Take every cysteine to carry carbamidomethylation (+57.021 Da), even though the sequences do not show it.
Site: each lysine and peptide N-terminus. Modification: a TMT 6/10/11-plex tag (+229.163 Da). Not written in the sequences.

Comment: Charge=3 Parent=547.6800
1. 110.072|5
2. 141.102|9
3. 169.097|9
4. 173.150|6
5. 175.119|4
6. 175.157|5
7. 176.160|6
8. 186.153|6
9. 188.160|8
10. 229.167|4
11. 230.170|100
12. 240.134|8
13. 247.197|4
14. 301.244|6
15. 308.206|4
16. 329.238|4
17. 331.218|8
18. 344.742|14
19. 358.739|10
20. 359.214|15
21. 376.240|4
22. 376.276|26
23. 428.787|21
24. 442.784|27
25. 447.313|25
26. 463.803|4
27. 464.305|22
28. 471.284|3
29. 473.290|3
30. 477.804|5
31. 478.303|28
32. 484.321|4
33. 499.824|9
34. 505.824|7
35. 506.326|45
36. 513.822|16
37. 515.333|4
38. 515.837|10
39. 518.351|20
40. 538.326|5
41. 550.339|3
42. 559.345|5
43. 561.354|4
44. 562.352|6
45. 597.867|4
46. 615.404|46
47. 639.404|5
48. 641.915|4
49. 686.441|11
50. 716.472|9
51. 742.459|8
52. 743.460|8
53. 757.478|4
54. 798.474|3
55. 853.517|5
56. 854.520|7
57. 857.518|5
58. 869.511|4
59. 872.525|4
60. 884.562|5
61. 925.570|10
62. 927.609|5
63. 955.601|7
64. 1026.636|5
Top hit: EKPAAAPAAK - 0.90
Mods: only the fixed ones | Molecular formula: C66[13C]12H132N15[15N]3O19 | Theoretical neutral mass: 1640.0230 Da | Intensity explained: 60% | Cleavages seen: 8 of 9 | Observed mass: 1640.018 Da
Fragment annotation: 376.276 y1; 447.313 y2; 518.351 y3; 615.404 y4; 308.206 y4++; 686.441 y5; 757.478 y6; 925.570 y8; 641.915 y9++; 359.214 b1; 716.472 b2; 358.739 b2++; 884.562 b4; 442.784 b4++; 955.601 b5; 478.303 b5++; 1026.636 b6; 513.822 b6++; 562.352 b7++; 597.867 b8++; 331.218 a1; 927.609 a5; 141.102 PA-CO internal; 169.097 PA internal; 240.134 PAA internal; 230.170 intact tag

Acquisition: The specimen is from Mus musculus. Sample details: material: skeletal muscle. Digest: trypsin. Data were collected on Q Exactive HF.